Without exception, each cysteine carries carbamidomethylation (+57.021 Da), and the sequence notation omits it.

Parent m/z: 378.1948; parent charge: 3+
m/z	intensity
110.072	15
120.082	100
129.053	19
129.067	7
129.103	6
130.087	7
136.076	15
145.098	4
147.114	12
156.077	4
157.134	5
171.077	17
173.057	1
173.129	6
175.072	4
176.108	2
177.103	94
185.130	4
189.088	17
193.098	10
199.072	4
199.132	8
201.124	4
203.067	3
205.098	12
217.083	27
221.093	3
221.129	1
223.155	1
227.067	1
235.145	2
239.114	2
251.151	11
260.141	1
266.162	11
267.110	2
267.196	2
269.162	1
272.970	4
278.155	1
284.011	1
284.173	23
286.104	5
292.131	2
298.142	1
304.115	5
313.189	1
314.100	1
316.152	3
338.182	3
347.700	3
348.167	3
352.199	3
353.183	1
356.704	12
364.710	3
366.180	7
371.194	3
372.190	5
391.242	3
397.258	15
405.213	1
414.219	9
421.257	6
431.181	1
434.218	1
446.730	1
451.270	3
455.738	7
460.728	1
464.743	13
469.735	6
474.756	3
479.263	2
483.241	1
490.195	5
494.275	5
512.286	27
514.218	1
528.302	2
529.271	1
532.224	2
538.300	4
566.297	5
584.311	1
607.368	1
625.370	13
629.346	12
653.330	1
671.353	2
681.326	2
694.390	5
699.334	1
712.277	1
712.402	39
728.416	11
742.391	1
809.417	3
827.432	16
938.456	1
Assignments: 147.114 is y1 +K | 284.173 is y2 +H | 397.258 is y3 +L | 199.132 is y3(2+) | 512.286 is y4 +D | 625.370 is y5 +L | 313.189 is y5(2+) | 712.402 is y6 +S | 356.704 is y6(2+) | 827.432 is y7 +D | 414.219 is y7(2+) | 464.743 is y8(2+) +T | 205.098 is b2 +GF | 129.103 is y1-18 | 130.087 is y1-17 | 266.162 is y2-18 | 494.275 is y4-18 | 694.390 is y6-18 | 347.700 is y6-18(2+) | 809.417 is y7-18 | 405.213 is y7-18(2+) | 455.738 is y8-18(2+) | 529.271 is y9-18(2+) | 490.195 is b5-18 | 177.103 is a2 | 372.190 is prec-18(3+) | 173.129 is int SL-28 | 175.072 is int DS-28 | 189.088 is int TD-28 | 199.072 is int TD-18 | 201.124 is int SL | 203.067 is int DS | 217.083 is int TD | 223.155 is int LH-28 | 251.151 is int LH | 286.104 is int TDS-18 | 298.142 is int DSL-18 | 304.115 is int TDS | 316.152 is int DSL | 366.180 is int DLH | 431.181 is int DSLD | 479.263 is int LDLH | 110.072 is imm H | 120.082 is imm F
Candidate: GFTDSLDLHK
Probability correct: 99%
Not ruled out: none found
PTMs: none
Chemical formula: C50H77N13O17
Calculated mass: 1131.5560 Da
Mass error: +5.8 ppm
Bond coverage: 8 of 9
Source protein: Zinc finger protein 230 (ZNF230, Q9UIE0)
Organism: Homo sapiens
Observed mass: 1131.563 Da
Residues the ladder does not order: G1-F2

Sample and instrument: Origin (species): Homo sapiens. Protease: trypsin. Fragmentation by HCD.